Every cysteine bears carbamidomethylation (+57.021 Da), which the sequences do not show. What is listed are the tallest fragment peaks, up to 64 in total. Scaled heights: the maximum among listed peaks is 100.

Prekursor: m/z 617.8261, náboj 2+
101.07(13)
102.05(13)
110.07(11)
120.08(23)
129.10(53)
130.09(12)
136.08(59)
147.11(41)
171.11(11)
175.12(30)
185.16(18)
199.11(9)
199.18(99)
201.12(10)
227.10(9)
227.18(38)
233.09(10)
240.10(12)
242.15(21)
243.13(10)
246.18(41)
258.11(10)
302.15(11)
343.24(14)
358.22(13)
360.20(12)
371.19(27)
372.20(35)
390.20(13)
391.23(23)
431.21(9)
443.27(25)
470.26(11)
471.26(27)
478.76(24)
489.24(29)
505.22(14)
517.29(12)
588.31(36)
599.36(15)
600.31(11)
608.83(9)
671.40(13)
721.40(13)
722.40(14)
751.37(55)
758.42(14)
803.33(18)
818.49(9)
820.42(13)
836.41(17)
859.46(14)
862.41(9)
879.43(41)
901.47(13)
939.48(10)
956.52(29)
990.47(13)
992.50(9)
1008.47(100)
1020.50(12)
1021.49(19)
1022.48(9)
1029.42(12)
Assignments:
175.12 → y1 +R
360.20 → y3 +NA
489.24 → y4 +E
588.31 → y5 +V
751.37 → y6 +Y
879.43 → y7 +Q
1008.47 → y8 +E
227.18 → b2 +LI
862.41 → y7-NH3
431.21 → y7-H2O 2+
990.47 → y8-H2O
199.18 → a2
371.19 → internal-IEQ
101.07 → imm. Q
102.05 → imm. E
136.08 → imm. Y
Putative peptide: LIEQYVENAR [confident]
PTMs: none
Formula: C54H87N15O18
Monoisotopic mass: 1233.6354 Da
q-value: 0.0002
Organism: Bacteroides intestinalis
Observed mass: 1233.638 Da
Residues the ladder does not order: N8-A9

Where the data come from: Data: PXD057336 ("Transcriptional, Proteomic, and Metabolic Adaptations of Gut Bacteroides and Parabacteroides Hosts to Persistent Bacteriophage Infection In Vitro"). Peptides were produced with trypsin as the protease. The peptide ions were fragmented by HCD; the mass spectrometer was Orbitrap Exploris 480.